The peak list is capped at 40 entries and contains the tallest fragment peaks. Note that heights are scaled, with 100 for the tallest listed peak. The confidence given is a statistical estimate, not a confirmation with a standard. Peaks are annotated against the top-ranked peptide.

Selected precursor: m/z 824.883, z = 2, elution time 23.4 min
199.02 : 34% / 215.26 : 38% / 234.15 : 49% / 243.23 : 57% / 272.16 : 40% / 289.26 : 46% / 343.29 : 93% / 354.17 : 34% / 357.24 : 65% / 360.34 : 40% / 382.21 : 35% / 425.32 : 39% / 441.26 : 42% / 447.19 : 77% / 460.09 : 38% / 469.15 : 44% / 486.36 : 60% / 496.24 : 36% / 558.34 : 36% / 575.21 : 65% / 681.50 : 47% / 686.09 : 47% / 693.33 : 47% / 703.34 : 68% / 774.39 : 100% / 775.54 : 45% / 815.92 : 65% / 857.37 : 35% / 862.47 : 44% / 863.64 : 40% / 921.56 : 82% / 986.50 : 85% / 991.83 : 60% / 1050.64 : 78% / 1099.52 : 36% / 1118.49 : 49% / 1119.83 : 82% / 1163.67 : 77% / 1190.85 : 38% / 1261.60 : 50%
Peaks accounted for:
289.26  y3 +GGR
360.34  y4 +A
447.19  y5 +S
575.21  y6 +Q
703.34  y7 +Q
774.39  y8 +A
921.56  y9 +M(+15.99)
1050.64  y10 +E
1163.67  y11 +L
243.23  b2 +LE
357.24  b3 +N
486.36  b4 +E
215.26  a2
815.92  precursor-18^2
775.54  y8 13C
Sequences that fit:
  LENELEM(+15.99)AQQSAGGR, secure, 99%
Molecular formula: C65H109N21O27S
Theoretical neutral mass: 1647.7522 Da
Explained intensity: 45%
Bonds covered: 11 of 14
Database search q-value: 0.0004
Protein: Centrosomal protein of 290 kDa (CEP290, O15078)
Protein positions: 94-108
Organism: Homo sapiens
Neutral mass: 1647.751 Da

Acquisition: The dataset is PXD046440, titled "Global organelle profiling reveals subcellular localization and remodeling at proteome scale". Species in the dataset: Homo sapiens and Human coronavirus OC43. Sample details: strain: HEK293; material: cells. Protease used: trypsin. Acquired on Orbitrap Fusion Lumos with HCD. Fragment masses are of low resolution, good to about 0.5 m/z.